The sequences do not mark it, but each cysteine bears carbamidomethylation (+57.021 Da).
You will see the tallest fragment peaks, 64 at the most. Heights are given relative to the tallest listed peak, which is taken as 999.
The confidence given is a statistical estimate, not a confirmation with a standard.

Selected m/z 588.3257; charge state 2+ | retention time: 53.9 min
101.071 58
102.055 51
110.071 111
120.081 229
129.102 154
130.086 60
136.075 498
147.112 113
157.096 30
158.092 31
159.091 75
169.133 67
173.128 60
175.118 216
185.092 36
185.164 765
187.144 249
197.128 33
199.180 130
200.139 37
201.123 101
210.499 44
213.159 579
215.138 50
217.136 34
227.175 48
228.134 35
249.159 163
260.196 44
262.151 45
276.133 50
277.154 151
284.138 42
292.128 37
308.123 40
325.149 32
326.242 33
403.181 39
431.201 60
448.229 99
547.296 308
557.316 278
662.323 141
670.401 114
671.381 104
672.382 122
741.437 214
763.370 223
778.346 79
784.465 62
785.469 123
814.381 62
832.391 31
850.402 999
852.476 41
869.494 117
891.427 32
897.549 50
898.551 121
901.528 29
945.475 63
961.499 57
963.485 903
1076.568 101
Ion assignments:
- y_1, 175.12
- y_2, 262.15
- y_3, 448.23
- y_4, 547.30
- y_5, 662.32
- y_6, 763.37
- y_7, 850.40
- y_8, 963.49
- y_9, 1076.57
- b_2, 213.16
- b_3, 326.24
- y_1-NH3, 158.09
- y_3-NH3, 431.20
- y_7-H2O, 832.39
- y_8-H2O, 945.48
- a_2, 185.16
- internal IS-CO, 173.13
- internal LI-CO, 199.18
- internal IS, 201.12
- internal LI, 227.18
- internal STDV, 403.18
- imm W, 159.09
Top hit: VLISTDVWSR (confidence 99%)
Modified residues: none; Calculated monoisotopic mass: 1174.6346 Da; Error: +1.9 ppm; Bond coverage: 9 of 9; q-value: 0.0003; Source protein: RNA helicase (LOC116302716, A0A6P8IMB1); Location: 327-336; Stretches of unproven order: none

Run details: The sample originates from Actinia fragacea. The sample: material: nematocysts; extract: SDT buffer protein extract, trypsin digest. Cleaved with trypsin. The spectra were recorded on Q Exactive HF.